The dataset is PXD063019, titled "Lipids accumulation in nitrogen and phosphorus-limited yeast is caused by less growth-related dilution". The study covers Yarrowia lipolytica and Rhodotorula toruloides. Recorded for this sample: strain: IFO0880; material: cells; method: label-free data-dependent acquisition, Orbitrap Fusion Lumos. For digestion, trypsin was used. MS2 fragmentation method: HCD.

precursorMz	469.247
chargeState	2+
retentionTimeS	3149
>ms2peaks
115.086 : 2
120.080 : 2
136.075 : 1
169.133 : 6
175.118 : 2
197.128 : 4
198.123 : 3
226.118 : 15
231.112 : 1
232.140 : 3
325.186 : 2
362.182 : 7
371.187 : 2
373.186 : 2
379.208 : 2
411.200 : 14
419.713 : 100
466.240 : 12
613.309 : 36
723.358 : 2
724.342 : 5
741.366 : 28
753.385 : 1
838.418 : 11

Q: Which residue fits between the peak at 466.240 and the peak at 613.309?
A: Subtraction gives 147.069, which matches the residue mass of phenylalanine (F) (147.068).

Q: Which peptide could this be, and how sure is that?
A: VPQFSFGR, 0.99

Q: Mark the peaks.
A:
175.118,y1 +R
232.140,y2 +G
379.208,y3 +F
466.240,y4 +S
613.309,y5 +F
741.366,y6 +Q
371.187,y6++
838.418,y7 +P
419.713,y7++
197.128,b2 +VP
325.186,b3 +Q
362.182,y3-NH3
723.358,y6-H2O
724.342,y6-NH3
411.200,y7-NH3++
169.133,a2
198.123,internal-PQ-CO
226.118,internal-PQ
373.186,internal-PQF
120.080,imm. F

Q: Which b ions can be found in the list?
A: b2 and b3.

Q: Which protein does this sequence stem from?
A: Pyrimidine-specific carbamoyl phosphate synthase-aspartate carbamoyl transferase (Rt10032_c01g0469, A0A511K7X6, Rhodotorula toruloides), residues 1366 to 1373; it is shared, with other genes numbering 3.

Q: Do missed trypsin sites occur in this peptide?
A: The peptide contains none.

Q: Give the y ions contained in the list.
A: y1, y2, y3, y4, y5, y6 and y7.